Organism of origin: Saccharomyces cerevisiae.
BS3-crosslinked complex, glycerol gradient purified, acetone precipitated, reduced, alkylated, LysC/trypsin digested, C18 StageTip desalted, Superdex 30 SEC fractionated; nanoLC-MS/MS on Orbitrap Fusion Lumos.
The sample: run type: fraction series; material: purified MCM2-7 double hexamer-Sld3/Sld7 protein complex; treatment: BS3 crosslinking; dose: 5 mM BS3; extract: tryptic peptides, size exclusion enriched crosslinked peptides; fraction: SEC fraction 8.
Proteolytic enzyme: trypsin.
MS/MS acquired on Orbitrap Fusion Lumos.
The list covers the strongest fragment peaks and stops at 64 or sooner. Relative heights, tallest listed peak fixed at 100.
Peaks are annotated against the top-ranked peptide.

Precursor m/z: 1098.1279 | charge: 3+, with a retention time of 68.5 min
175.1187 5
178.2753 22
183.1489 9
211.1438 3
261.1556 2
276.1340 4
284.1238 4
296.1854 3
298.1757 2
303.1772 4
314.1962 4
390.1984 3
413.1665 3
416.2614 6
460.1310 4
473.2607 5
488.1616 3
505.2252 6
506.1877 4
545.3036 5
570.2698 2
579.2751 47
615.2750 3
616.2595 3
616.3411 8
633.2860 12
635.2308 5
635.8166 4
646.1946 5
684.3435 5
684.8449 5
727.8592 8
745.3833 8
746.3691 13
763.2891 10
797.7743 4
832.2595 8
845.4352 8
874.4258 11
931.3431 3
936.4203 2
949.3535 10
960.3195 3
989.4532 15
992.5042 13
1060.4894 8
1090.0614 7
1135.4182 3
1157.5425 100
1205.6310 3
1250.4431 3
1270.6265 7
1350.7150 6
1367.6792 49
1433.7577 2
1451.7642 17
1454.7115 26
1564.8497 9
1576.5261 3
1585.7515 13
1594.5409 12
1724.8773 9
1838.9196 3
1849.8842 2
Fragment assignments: 175.1187 [y1 +R] | 303.1772 [y2 +Q] | 416.2614 [y3 +L] | 545.3036 [y4 +E] | 616.3411 [y5 +A] | 745.3833 [y6 +E] | 874.4258 [y7 +E] | 989.4532 [y8 +D] | 1060.4894 [y9 +A] | 1157.5425 [y10 +P] | 579.2751 [y10 2+] | 1270.6265 [y11 +L] | 635.8166 [y11 2+] | 1367.6792 [y12 +P] | 684.3435 [y12 2+] | 1454.7115 [y13 +S] | 727.8592 [y13 2+] | 1585.7515 [y14 +M] | 276.1340 [b2 +FQ] | 506.1877 [b4 +DD] | 635.2308 [b5 +E] | 763.2891 [b6 +Q] | 949.3535 [b8 +N[Deamidated]A] | 1135.4182 [b10 +GE] | 1250.4431 [b11 +D] | 1594.5409 [b14 +DND] | 570.2698 [y10-H2O 2+] | 931.3431 [b8-H2O] | 1576.5261 [b14-H2O] | 183.1489 [internal PL-CO] | 211.1438 [internal PL] | 284.1238 [internal PAD] | 298.1757 [internal SPL] | 413.1665 [internal PADE] | 460.1310 [internal DDND] | 488.1616 [internal QDDE] | 684.8449 [y12 2+ M+1]
ID: FQDDEQN[Deamidated]AGEDDNDIMSPLPADEEAELQR
Match probability: 95%
Modifications: deamidation on N7
Elemental formula: C134H202N36O59S
Monoisotopic mass: 3291.3634 Da
Backbone bonds with an ion: 22 of 28
Protein match: DNA replication licensing factor MCM3 (MCM3, P24279)
Position in protein: 808-836
Organism: Saccharomyces cerevisiae